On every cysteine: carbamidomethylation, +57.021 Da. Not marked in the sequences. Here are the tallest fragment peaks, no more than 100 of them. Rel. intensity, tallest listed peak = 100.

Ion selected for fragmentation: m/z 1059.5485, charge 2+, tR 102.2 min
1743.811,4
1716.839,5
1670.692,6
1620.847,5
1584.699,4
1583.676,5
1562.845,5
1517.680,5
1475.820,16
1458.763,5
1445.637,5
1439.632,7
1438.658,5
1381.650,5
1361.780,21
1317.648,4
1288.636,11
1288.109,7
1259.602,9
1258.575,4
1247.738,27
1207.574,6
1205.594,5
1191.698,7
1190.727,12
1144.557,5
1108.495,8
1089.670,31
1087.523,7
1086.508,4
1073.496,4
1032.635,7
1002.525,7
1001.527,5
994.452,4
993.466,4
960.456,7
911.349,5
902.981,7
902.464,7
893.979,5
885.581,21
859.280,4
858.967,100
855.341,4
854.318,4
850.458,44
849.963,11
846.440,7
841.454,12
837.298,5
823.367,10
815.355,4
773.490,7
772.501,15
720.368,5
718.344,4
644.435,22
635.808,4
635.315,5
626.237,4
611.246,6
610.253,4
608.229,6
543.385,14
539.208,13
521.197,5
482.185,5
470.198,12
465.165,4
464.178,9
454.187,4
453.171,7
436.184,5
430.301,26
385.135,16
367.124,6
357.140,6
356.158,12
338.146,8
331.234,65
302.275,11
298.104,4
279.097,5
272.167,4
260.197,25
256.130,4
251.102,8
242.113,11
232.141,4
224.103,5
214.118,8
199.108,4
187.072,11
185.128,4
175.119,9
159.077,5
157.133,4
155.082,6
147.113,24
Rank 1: QADSPGSNNGTGFLQTLVALK
Probability: 99%
Next best: none found
Modified residues: none
Molecular formula: C91H148N26O32
Calculated monoisotopic mass: 2117.0753 Da
Bond coverage: 16 of 20
Source protein: Phosphoribulokinase (PRK, D8LBI0)
Location: 392-412
Taxon: Ectocarpus siliculosus
Neutral mass: 2117.082 Da
Stretches of unproven order: Q1-S4, P5-G6
Assigned peaks: [(147.113, "y1"), (155.082, "PG internal"), (157.133, "AL-CO internal"), (159.077, "GT internal"), (185.128, "AL internal"), (187.072, "AD internal"), (224.103, "SPG-H2O internal"), (242.113, "SPG internal"), (260.197, "y2"), (298.104, "b3-NH3"), (331.234, "y3"), (356.158, "PGSN internal"), (357.140, "DSPG internal"), (385.135, "b4-NH3"), (430.301, "y4"), (470.198, "PGSNN internal"), (482.185, "b5-NH3"), (539.208, "b6-NH3"), (543.385, "y5"), (626.237, "b7-NH3"), (644.435, "y6"), (772.501, "y7"), (849.963, "y17-H2O++"), (850.458, "y17-NH3++"), (854.318, "b9-NH3"), (858.967, "y17++"), (885.581, "y8"), (893.979, "y18-NH3++"), (911.349, "b10-NH3"), (1032.635, "y9"), (1089.670, "y10"), (1190.727, "y11"), (1247.738, "y12"), (1361.780, "y13"), (1475.820, "y14"), (1562.845, "y15")]

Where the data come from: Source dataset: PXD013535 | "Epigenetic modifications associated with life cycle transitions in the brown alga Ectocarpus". The sample comes from Ectocarpus siliculosus. Recorded for this sample: strain: Ec32; material: histones from isolated nuclei; extract: acid-extracted histones, SDS-PAGE gel band, protease digest. Protease used: trypsin. The instrument was Q Exactive HF-X, and the fragmentation method was HCD.